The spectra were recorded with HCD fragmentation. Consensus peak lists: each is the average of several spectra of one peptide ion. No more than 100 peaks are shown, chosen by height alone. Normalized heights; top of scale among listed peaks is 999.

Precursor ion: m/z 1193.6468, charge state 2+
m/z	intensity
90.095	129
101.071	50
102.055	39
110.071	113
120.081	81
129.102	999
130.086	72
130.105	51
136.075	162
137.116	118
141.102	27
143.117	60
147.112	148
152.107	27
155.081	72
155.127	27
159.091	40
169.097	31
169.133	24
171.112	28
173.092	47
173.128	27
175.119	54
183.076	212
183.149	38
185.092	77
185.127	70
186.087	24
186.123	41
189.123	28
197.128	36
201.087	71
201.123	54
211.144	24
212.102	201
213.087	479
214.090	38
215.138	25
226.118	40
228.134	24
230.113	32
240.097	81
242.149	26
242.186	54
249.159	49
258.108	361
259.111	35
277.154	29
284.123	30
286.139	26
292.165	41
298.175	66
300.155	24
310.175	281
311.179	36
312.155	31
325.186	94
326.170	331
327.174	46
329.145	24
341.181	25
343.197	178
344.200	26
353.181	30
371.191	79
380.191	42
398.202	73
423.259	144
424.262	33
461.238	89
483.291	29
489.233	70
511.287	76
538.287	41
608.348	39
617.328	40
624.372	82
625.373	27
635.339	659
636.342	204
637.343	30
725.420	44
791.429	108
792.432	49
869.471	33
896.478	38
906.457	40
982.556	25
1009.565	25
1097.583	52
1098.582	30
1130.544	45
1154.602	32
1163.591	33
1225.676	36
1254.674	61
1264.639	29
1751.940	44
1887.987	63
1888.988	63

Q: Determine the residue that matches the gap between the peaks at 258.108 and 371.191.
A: The spacing comes out at 113.083. That corresponds to leucine or isoleucine (L/I), residue mass 113.084.

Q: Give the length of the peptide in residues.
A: It has 23 residues.

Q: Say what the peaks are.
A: y1 +K = 147.112; y2 +Y = 310.175; y3 +I = 423.259; y4 +D = 538.287; y5 +P = 635.339; y7 +GV = 791.429; y8 +D = 906.457; y11 +GSI = 1163.591; y12 +T = 1264.639; y18 = 1887.987; b2 +EA = 201.087; b3 +G = 258.108; b4 +L = 371.191; b9 = 896.478; b10 +I = 1009.565; b18 = 1751.940; y1-H2O = 129.102; y1-NH3 = 130.086; y2-H2O = 292.165; y5-H2O = 617.328; b2-H2O = 183.076; b3-H2O = 240.097; b4-H2O = 353.181; a1 = 102.055; a2 = 173.092; a3 = 230.113; a4 = 343.197; internal-AGL = 242.149; internal-IDG = 286.139; internal-VPD = 312.155; internal-PDI = 326.170; internal-PGKD = 398.202; internal-PDIY = 489.233; internal-PGKDI = 511.287; internal-PGKDIL = 624.372; imm(Y) = 136.075; y1-H2O isotope = 130.105; b3 isotope = 259.111; y2 isotope = 311.179; internal-PDI isotope = 327.174; a4 isotope = 344.200; y3 isotope = 424.262; internal-PGKDIL isotope = 625.373; y5 isotope = 636.342; y5 2nd isotope = 637.343; y7 isotope = 792.432; y18 isotope = 1888.988

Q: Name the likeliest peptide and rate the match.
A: EAGLKPGKDILTGSIDGVPDIYK
Confidence: 99%
Alternative assignments: none in contention

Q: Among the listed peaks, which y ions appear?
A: y1, y2, y3, y4, y5, y7, y8, y11, y12 and y18.